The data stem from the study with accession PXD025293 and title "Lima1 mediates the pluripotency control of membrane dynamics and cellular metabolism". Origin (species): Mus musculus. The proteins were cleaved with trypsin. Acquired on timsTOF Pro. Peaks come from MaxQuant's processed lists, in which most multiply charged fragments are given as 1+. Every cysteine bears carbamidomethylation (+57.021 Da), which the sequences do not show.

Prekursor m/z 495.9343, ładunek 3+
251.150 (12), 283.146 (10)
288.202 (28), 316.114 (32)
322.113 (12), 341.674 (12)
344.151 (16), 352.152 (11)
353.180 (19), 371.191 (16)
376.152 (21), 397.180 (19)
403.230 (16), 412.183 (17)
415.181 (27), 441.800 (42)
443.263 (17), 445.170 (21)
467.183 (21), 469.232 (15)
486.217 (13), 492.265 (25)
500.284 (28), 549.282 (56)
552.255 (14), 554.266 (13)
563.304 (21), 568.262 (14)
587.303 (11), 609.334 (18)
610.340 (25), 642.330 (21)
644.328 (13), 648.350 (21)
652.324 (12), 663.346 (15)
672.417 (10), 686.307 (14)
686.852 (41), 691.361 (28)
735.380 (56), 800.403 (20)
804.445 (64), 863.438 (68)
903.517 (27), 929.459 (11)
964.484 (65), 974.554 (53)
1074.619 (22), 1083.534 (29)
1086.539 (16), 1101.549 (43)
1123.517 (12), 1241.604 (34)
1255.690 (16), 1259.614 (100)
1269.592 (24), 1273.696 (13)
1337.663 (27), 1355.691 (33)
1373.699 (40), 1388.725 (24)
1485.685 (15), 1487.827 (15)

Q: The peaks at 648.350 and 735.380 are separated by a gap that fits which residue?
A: Here the gap is 87.030, a match for serine (S) with its residue mass of 87.032.

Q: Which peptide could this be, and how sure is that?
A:
1. ILTGHTQSVTCLR (confidence 0.99)

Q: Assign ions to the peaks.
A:
| m/z | ion |
|---|---|
| 288.20 | y2 |
| 549.28 | y4 |
| 648.35 | y5 |
| 735.38 | y6 |
| 863.44 | y7 |
| 964.48 | y8 |
| 1101.55 | y9 |
| 1259.61 | y11 |
| 686.85 | y12^2 |
| 1083.53 | y9-18 |
| 1241.60 | y11-18 |
| 397.18 | internal-TGHT |

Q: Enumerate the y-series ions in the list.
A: y2, y4, y5, y6, y7, y8, y9, y11 and y12.

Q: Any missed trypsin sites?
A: None were missed.

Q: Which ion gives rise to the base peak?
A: It is y11 at m/z 1259.614: the last 11 residues (TGHTQSVTCLR), charge 1+.

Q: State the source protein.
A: Notchless protein homolog 1 (Nle1, Q8VEJ4), residues 241 to 253.